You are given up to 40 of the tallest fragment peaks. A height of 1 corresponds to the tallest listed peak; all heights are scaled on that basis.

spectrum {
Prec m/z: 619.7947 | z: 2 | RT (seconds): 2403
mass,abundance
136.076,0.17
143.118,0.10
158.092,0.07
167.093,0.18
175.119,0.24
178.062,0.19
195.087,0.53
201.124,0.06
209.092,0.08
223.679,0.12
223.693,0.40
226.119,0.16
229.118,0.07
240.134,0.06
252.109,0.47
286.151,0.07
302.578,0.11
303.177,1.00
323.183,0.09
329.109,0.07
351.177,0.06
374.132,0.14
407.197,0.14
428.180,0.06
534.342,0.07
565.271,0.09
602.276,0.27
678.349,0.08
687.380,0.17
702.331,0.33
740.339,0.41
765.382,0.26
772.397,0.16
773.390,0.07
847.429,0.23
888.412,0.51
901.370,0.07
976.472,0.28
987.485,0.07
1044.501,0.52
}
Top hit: GHGVWHFDQR
Match confidence: 99%
Modifications: none
Share of listed intensity explained: 51%
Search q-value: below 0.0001
Peaks accounted for:
* 175.119 = y1 +R
* 303.177 = y2 +Q
* 565.271 = y4 +FD
* 702.331 = y5 +H
* 888.412 = y6 +W
* 987.485 = y7 +V
* 1044.501 = y8 +G
* 195.087 = b2 +GH
* 252.109 = b3 +G
* 351.177 = b4 +V
* 158.092 = y1-NH3
* 286.151 = y2-NH3
* 167.093 = a2
* 323.183 = a4

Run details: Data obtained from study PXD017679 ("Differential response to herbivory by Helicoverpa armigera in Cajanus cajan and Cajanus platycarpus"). The sample was taken from Cajanus cajan. Sample conditions: material: leaf. The digest was prepared with trypsin. Instrument: Q Exactive HF.